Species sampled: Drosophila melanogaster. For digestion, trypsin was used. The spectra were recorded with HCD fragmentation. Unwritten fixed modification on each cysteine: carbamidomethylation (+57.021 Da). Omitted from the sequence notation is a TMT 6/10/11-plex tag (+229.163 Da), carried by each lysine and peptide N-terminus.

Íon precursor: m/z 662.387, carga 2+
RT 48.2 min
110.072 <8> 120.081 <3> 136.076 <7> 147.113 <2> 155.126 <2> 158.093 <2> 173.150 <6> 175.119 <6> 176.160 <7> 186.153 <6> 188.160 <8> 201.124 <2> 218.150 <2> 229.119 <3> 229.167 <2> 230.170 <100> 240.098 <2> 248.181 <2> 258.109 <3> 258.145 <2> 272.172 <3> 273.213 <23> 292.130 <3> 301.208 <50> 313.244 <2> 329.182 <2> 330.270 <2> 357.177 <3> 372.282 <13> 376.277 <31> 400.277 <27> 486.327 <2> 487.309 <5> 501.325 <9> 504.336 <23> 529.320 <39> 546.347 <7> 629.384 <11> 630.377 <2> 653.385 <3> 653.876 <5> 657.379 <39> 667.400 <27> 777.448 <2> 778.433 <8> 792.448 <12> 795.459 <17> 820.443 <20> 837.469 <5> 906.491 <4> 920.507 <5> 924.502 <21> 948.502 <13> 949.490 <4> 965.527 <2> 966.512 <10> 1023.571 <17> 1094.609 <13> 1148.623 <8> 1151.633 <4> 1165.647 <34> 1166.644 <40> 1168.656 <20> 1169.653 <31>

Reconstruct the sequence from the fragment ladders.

For the precursor at m/z 662.387 in charge state 2+, the neutral mass is 1322.759 Da.

y series (read from the C-terminus; start 19.018, water plus a proton):
y1 376.277: +357.259 = K(+229.16)
y2 504.336: +128.059 = Q
y3 667.400: +163.064 = Y
y4 795.459: +128.059 = Q
y5 924.502: +129.043 = E
y6 1023.571: +99.069 = V
From the last y ion up to MH+: 300.20 = A with the terminal +229.16

b ions read from the N-terminal end; the starting point is a proton (1.007):
b1 301.208: +300.201 = A with the terminal +229.16
b2 400.277: +99.069 = V
b3 529.320: +129.043 = E
b4 657.379: +128.059 = Q
b5 820.443: +163.064 = Y
b6 948.502: +128.059 = Q
Delta (MH+ - H2O - last b): 357.25 = K(+229.16)

This spectrum was matched to AVEQYQK, which has a computed mass of 1322.760 Da.

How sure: 99%
Annotation: [(230.170, "intact tag"), (301.208, "b1"), (529.320, "b3"), (657.379, "b4"), (376.277, "y1"), (667.400, "y3"), (400.277, "b2"), (504.336, "y2"), (273.213, "a1"), (924.502, "y5"), (820.443, "b5"), (795.459, "y4"), (1023.571, "y6"), (948.502, "b6"), (372.282, "a2"), (792.448, "a5"), (629.384, "a4"), (501.325, "a3"), (778.433, "y4-NH3"), (136.076, "imm Y"), (487.309, "y2-NH3"), (920.507, "a6"), (653.876, "prec-NH3++"), (906.491, "y5-H2O"), (653.385, "prec-H2O++"), (357.177, "int VEQ"), (292.130, "int QY"), (229.119, "int VE"), (258.109, "int EQ"), (777.448, "y4-H2O"), (240.098, "int EQ-H2O"), (486.327, "y2-H2O"), (201.124, "int VE-CO")]